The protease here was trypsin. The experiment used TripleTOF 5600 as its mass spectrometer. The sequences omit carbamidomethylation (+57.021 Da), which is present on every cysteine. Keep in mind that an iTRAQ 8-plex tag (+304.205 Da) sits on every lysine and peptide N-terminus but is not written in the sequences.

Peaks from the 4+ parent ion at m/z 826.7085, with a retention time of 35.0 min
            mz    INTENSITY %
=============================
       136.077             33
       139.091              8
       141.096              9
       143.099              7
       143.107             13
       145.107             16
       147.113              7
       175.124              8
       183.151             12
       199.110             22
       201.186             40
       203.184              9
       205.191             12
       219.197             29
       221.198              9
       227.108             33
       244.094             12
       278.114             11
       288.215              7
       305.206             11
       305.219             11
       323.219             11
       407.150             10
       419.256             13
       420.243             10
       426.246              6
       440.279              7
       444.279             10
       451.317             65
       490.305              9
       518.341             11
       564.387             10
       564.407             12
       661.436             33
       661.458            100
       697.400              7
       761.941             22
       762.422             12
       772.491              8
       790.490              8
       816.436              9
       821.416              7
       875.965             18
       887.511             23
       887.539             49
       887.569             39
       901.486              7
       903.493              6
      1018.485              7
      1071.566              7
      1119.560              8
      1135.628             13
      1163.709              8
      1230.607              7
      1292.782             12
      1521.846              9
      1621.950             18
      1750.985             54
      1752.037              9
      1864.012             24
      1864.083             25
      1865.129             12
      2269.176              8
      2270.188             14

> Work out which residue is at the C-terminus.
Lysine (K)

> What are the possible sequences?
NALKQETEVELYNEFPEPIK [firm]

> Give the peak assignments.
136.077,Imm-Y
244.094,internal-NE
278.114,internal-YN
419.256,b1
444.279,y5^2
451.317,y1
518.341,b4^2
564.407,y2
661.458,y3
761.941,b8^2
772.491,y4-H2O
790.490,y4
887.539,y5
1135.628,b14^2
1292.782,b6
1621.950,b9
1750.985,b10
1864.083,b11
2269.176,y16
2270.188,b14

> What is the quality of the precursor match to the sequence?
theoretical_mz=826.7114; error=-3.6 ppm.

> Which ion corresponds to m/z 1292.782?
The identity of the m/z 1292.782 peak is b6: the first 6 residues (NALKQE), charge 1+.

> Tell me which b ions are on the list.
b1, b4, b6, b8, b9, b10, b11 and b14.

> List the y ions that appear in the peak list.
y1, y2, y3, y4, y5 and y16.